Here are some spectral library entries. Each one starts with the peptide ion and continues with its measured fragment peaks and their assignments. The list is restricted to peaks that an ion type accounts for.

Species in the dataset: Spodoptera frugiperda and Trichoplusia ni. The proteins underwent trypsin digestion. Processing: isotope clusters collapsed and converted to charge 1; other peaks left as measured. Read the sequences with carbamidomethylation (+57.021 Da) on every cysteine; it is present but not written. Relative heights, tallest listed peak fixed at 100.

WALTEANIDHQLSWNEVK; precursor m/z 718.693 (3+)
110.072, 21 = H immonium
129.102, 21 = y1-H2O
130.086, 20 = y1-NH3
147.113, 31 = y1
159.091, 100 = W immonium
230.129, 53 = a2
246.181, 23 = y2
258.123, 63 = b2
302.135, 7 = int(TEA)
357.212, 8 = y3-H2O
489.270, 9 = y4
675.346, 11 = y5
762.377, 17 = y6
875.463, 14 = y7
1140.577, 21 = y9
1255.608, 19 = y10
1553.776, 12 = y13
1783.856, 16 = y15
1896.942, 11 = y16
1967.985, 8 = y17
Posterior probability: 99%

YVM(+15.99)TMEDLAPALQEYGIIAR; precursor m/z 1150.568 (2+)
136.076, 8 = Y immonium
175.119, 8 = y1
221.095, 2 = int(M(+15.99)T-CO)
231.079, 5 = int(M(+15.99)T-H2O)
235.144, 5 = a2
246.156, 4 = y2
247.111, 2 = int(VM(+15.99))
249.090, 8 = int(M(+15.99)T)
263.139, 6 = b2
300.153, 2 = int(DLA)
330.148, 3 = int(VM(+15.99)T-H2O)
346.175, 2 = b3-CH4SO
348.156, 2 = int(VM(+15.99)T)
359.239, 5 = y3
362.119, 1 = int(M(+15.99)TM-H2O)
380.129, 3 = int(M(+15.99)TM)
410.175, 11 = b3
410.238, 2 = int(PALQ)
493.212, 6 = b4-H2O
509.173, 2 = int(M(+15.99)TME)
511.222, 6 = b4
529.345, 5 = y5
539.282, 2 = int(PALQE)
692.409, 8 = y6
821.451, 4 = y7
868.317, 1 = b7-H2O
886.328, 2 = b7
949.508, 6 = y8
1062.593, 4 = y9
1133.634, 3 = y10
1213.661, 3 = y11-NH3
1230.683, 100 = y11
1284.698, 1 = y12-NH3
1301.720, 34 = y12
1414.803, 14 = y13
1529.833, 12 = y14
1640.861, 2 = y15-H2O
1658.873, 13 = y15
1789.906, 2 = y16
1890.970, 5 = y17
Posterior probability: 99%

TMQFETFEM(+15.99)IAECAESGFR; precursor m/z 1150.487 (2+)
120.081, 33 = F immonium
175.119, 39 = y1
205.100, 37 = a2
231.115, 17 = int(TF-H2O)
233.095, 26 = b2
248.139, 14 = int(QF-CO)
249.123, 8 = int(TF)
259.108, 10 = int(FE-H2O)
260.106, 20 = int(MQ)
276.134, 16 = int(QF)
277.087, 5 = int(EM(+15.99))
277.118, 15 = int(FE)
343.144, 9 = b3-H2O
360.155, 12 = int(FET-H2O)
361.154, 41 = b3
378.167, 12 = int(FET)
379.209, 19 = y3
387.167, 8 = int(QFE-H2O)
405.179, 13 = int(QFE)
466.240, 54 = y4
508.220, 18 = b4
525.202, 8 = int(TFEM(+15.99))
595.279, 16 = y5
619.251, 8 = b5-H2O
666.321, 23 = y6
826.352, 54 = y7
937.387, 4 = y8-H2O
955.394, 51 = y8
1026.429, 100 = y9
1139.509, 48 = y10
1222.548, 50 = y11-CH4SO
1286.547, 16 = y11
1351.591, 60 = y12-CH4SO
1415.605, 13 = y12
1498.658, 48 = y13-CH4SO
1562.674, 9 = y13
1599.711, 54 = y14-CH4SO
1663.708, 15 = y14
1875.825, 20 = y16-CH4SO
Posterior probability: 99%

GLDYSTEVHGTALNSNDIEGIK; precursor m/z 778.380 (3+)
110.072, 35 = H immonium
129.102, 13 = y1-H2O
130.086, 9 = y1-NH3
136.076, 27 = Y immonium
143.118, 100 = a2
147.113, 18 = y1
171.113, 40 = b2
195.088, 5 = int(HG)
200.139, 4 = int(LN-CO)
201.123, 5 = int(LD-CO)
228.134, 19 = int(LN)
229.116, 6 = int(LD)
251.103, 25 = int(YS)
279.098, 6 = int(DY)
286.140, 27 = b3
317.218, 14 = y3
446.262, 8 = y4
559.347, 8 = y5
734.872, 9 = y14 2+
875.449, 6 = y8
989.487, 12 = y9
1102.567, 7 = y10
1274.660, 4 = y12
1331.680, 18 = y13
1450.721, 6 = y14-H2O
1468.743, 9 = y14
1567.822, 5 = y15
1797.894, 5 = y17
1884.927, 7 = y18
2047.998, 4 = y19
2163.024, 6 = y20
Posterior probability: 99%